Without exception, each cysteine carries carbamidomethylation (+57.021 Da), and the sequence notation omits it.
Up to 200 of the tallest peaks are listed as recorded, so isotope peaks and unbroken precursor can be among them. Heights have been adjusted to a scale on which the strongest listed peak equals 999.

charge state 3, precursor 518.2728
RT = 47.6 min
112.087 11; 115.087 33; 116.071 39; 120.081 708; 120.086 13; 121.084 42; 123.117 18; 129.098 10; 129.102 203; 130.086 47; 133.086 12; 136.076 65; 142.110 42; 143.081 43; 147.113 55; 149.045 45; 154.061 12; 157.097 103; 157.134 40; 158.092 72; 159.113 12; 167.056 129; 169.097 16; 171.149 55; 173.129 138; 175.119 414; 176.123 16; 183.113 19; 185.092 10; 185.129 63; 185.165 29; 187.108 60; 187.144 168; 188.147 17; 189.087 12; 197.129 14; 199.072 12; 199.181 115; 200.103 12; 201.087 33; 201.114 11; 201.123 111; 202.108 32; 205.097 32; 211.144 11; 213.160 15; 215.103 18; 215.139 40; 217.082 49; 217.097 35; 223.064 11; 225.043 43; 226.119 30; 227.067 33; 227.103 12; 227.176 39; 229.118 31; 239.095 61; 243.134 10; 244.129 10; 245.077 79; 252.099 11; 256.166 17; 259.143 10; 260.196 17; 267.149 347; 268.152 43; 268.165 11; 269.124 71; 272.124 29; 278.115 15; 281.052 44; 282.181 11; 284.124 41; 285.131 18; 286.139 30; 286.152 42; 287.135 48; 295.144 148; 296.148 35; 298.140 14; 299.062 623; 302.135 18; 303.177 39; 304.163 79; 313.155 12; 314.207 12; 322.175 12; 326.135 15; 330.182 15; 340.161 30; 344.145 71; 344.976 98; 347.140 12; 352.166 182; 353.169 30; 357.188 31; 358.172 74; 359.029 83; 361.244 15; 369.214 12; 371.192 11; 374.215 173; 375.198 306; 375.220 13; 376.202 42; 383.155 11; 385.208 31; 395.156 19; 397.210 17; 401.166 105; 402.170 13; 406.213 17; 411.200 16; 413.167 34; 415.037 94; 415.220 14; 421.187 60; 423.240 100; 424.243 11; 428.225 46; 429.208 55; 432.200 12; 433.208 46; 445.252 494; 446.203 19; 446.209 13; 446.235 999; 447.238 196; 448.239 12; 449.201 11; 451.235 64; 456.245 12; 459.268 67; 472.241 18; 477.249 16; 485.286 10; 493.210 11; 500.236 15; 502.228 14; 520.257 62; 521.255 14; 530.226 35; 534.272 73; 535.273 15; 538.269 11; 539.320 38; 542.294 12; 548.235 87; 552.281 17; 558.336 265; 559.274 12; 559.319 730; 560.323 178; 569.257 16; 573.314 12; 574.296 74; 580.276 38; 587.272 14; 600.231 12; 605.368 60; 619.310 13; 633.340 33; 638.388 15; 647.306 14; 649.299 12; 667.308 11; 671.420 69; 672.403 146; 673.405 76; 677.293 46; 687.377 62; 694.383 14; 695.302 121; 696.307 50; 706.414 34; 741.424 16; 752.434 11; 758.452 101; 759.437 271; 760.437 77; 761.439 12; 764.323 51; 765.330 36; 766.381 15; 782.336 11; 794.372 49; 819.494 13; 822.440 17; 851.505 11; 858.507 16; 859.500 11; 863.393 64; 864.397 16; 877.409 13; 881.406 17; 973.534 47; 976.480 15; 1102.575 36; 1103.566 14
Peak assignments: y1+ +R 175.119, y2+ +Q(+0.98) 304.163, y3+ +A 375.198, y4+ +A 446.235, y5+ +I 559.319, y6+ +L 672.403, y7+ +S 759.437, y8+ +V 858.507, y9+ +D 973.534, y10+ +E 1102.575, b2+ +FF 295.144, b3+ +G 352.166, b4+ +V 451.235, b5+ +E 580.276, b6+ +D 695.302, b7+ +V 794.372, b8+ +S 881.406, y1-NH3+ 158.092, y2-H2O+ 286.152, y2-NH3+ 287.135, y3-H2O+ 357.188, y3-NH3+ 358.172, y4-H2O+ 428.225, y4-NH3+ 429.208, y5-NH3+ 542.294, y7-H2O+ 741.424, b6-H2O+ 677.293, b8-H2O+ 863.393, b9-H2O+ 976.480, a2+ 267.149, a4+ 423.240, a5+ 552.281, a6+ 667.308, a7+ 766.381, internal AA-CO 115.087, internal GV-CO 129.102, internal AA 143.081, internal GV 157.097, internal IA-CO 157.134, internal VS-CO 159.113, internal VS-H2O 169.097, internal SL-CO 173.129, internal SL-H2O 183.113, internal IA 185.129, internal VS 187.108, internal LI-CO 199.181, internal AQ(+0.98) 201.087, internal SL 201.123, internal FG 205.097, internal DV 215.103, internal ED-CO 217.082, internal ED-H2O 227.067, internal LI 227.176, internal VE 229.118, internal ED 245.077, internal IAA 256.166, internal AAQ(+0.98) 272.124, internal DVS-H2O 284.124, internal GVE 286.139, internal DVS 302.135, internal SLI 314.207, internal VED-H2O 326.135, internal VED 344.145, internal IAAQ(+0.98) 385.208, internal GVED 401.166, internal DVSL 415.220, internal FGVE 433.208, imm(R-NH3) 112.087, imm(F) 120.081, imm(F) iso1 121.084, y1+ iso1 176.123, a2+ iso1 268.152, internal DVS-H2O iso1 285.131, b2+ iso1 296.148, b3+ iso1 353.169, y3+ iso1 376.202, internal GVED iso1 402.170, a4+ iso1 424.243, y4+ iso1 447.238, y4+ iso2 448.239, y5+ iso1 560.323, y6+ iso1 673.405, b6+ iso1 696.307, y7+ iso1 760.437, y7+ iso2 761.439, b8-H2O+ iso1 864.397
Likeliest peptide: FFGVEDVSLIAAQ(+0.98)R
Reliability: 98%
Alternative assignments: none
Elemental formula: C71H109N17O22; Calculated mass: 1551.7933 Da; Matched intensity: 62%; Bonds covered: 12 of 13; Protein match: FMN-dependent NADH:quinone oxidoreductase (azoR, B5Y659); Measured neutral mass: 1551.797 Da

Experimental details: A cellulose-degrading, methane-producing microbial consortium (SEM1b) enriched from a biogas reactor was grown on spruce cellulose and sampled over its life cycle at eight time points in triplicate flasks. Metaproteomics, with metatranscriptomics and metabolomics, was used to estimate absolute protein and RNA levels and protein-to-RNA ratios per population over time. Conditions of this sample: organism: SEM1b microbial consortium (Ruminiclostridium thermocellum, Coprothermobacter proteolyticus, Methanothermobacter thermautotrophicus and others); material: cells from culture; medium: spruce cellulose medium; time: 13 h. Peptides were generated by digestion with trypsin. MS instrument: Q Exactive | fragmentation: HCD.